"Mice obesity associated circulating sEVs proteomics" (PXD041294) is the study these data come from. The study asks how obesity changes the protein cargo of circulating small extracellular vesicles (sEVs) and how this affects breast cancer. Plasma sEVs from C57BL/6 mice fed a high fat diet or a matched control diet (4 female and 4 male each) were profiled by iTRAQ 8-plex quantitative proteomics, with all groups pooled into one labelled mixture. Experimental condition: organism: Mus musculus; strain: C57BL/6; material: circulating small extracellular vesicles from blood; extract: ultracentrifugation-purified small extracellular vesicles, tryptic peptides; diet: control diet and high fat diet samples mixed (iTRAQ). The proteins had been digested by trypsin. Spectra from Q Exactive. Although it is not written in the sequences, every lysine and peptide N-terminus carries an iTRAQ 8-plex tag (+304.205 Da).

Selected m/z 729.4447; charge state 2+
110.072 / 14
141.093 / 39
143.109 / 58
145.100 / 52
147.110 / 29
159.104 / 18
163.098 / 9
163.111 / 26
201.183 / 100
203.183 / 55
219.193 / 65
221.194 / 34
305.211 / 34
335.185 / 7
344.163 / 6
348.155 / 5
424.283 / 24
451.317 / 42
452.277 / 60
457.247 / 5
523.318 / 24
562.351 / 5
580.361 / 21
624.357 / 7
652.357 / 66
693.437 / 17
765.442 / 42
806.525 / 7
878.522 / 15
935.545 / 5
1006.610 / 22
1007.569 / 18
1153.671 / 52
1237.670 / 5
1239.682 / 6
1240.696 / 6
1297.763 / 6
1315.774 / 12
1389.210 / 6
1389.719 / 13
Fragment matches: {"b3+": 652.357, "b1+": 452.277, "b4+": 765.442, "y1+": 451.317, "cleaved tag": 305.211, "b2+": 523.318, "a1+": 424.283, "y6+": 1006.610, "y2+": 580.361, "b6+": 1007.569, "y3+": 693.437, "b5+": 878.522, "y4+": 806.525, "a3+": 624.357, "y2-H2O+": 562.351}
Hits: {"FAEIIEK": "secure, 99%"}
PTMs: only the fixed ones | Explained intensity: 39% | Observed mass: 1456.875 Da